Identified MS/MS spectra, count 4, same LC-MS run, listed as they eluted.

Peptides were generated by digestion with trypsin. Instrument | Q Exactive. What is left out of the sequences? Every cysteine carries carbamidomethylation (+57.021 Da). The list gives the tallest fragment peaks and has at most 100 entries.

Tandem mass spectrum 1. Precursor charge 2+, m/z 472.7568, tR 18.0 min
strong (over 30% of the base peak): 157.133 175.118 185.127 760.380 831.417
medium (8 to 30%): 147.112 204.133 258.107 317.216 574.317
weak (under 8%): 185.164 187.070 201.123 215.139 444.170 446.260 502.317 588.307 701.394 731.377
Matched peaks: 147.112 is y1, 204.133 is y2, 317.216 is y3, 446.260 is y4, 574.317 is y5, 760.380 is y7, 831.417 is y8, 185.127 is b2, 157.133 is a2, 187.070 is GE internal, 258.107 is EQ internal, 444.170 is GEQE internal
Best hit: LAGEQELGK
Chance of being right: 0.99
Intensity explained: 84%; Cleavages seen: 7 of 8; Measured neutral mass: 943.499 Da

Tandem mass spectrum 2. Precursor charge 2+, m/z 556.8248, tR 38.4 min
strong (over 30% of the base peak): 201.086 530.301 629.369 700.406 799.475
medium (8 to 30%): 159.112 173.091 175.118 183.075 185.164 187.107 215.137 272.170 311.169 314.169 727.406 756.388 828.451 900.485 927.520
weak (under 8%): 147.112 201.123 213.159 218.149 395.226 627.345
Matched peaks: 175.118 is y1, 530.301 is y5, 629.369 is y6, 700.406 is y7, 799.475 is y8, 201.086 is b2, 314.169 is b3, 183.075 is b2-H2O, 395.226 is b4-H2O, 173.091 is a2, 185.164 is IV-CO internal, 213.159 is IV internal
Best hit: EAIVAVANAVR
Chance of being right: 0.98
Intensity explained: 71%; Cleavages seen: 6 of 10; Measured neutral mass: 1111.635 Da

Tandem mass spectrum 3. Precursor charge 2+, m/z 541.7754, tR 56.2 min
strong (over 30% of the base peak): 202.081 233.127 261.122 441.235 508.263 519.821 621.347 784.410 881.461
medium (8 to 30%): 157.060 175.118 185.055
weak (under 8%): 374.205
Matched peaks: 175.118 is y1, 508.263 is y3, 621.347 is y4, 784.410 is y5, 881.461 is y6, 441.235 is y6^2, 202.081 is b2, 185.055 is b2-NH3, 233.127 is PY-CO internal, 261.122 is PY internal, 374.205 is PYI internal
Best hit: SNPYIFWR
Chance of being right: 0.95
Intensity explained: 89%; Cleavages seen: 5 of 7; Measured neutral mass: 1081.536 Da

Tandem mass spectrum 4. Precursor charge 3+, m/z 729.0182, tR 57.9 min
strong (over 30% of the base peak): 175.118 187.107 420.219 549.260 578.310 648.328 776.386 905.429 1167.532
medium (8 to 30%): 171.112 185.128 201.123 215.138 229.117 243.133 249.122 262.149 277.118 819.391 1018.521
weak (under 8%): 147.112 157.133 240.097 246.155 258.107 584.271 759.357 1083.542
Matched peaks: 175.118 is y1, 246.155 is y2, 420.219 is y4, 549.260 is y5, 648.328 is y6, 776.386 is y7, 905.429 is y8, 1018.521 is y9, 258.107 is b3, 1167.532 is b11, 584.271 is b11^2, 759.357 is y7-NH3, 240.097 is b3-H2O, 157.133 is AL-CO internal, 185.128 is AL internal, 201.123 is VE-CO internal, 215.138 is LE-CO internal, 229.117 is VE internal, 243.133 is LE internal, 249.122 is EF-CO internal, 277.118 is EF internal
Best hit: EAGFSKEEFAALEQVESSAR
Chance of being right: 0.90
Intensity explained: 84%; Cleavages seen: 9 of 19; Measured neutral mass: 2184.033 Da